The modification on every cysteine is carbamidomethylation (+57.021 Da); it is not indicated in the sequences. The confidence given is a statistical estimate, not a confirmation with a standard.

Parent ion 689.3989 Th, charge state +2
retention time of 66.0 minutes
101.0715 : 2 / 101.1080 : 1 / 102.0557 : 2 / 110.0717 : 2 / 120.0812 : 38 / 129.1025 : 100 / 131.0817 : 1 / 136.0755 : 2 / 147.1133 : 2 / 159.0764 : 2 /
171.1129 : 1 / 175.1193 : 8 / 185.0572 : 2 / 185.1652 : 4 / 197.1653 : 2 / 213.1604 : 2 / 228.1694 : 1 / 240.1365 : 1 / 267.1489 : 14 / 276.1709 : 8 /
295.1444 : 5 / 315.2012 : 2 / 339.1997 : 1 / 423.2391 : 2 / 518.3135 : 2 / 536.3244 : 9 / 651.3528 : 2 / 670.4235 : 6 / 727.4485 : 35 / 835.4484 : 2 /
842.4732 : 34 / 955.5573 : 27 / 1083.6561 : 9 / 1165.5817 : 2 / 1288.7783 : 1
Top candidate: FFKIDGPSIVVR
Confidence: high, 99%
Could also be: none
Molecular formula: C66H104N16O16
Calculated monoisotopic mass: 1376.7816 Da
Mass error: +1.2 ppm
Matched intensity: 62%
Bond coverage: 6 of 11
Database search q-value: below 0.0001
Stretches of unproven order: P7-V11
Explained peaks: 120.08 Imm-F; 727.45 y7; 842.47 y8; 955.56 y9; 267.15 a2; 1083.66 y10; 536.32 b4; 175.12 y1; 276.17 internal FK; 670.42 y6; 295.14 b2; 185.17 internal IV-CO; 518.31 b4-H2O; 213.16 internal IV; 651.35 b5; 423.24 b3; 101.11 Imm-K

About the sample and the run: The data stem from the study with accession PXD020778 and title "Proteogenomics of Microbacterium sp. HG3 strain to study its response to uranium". The sample originates from Microbacterium sp. Sample details: strain: HG3. Cleavage enzyme: trypsin. Data acquired on Q Exactive HF.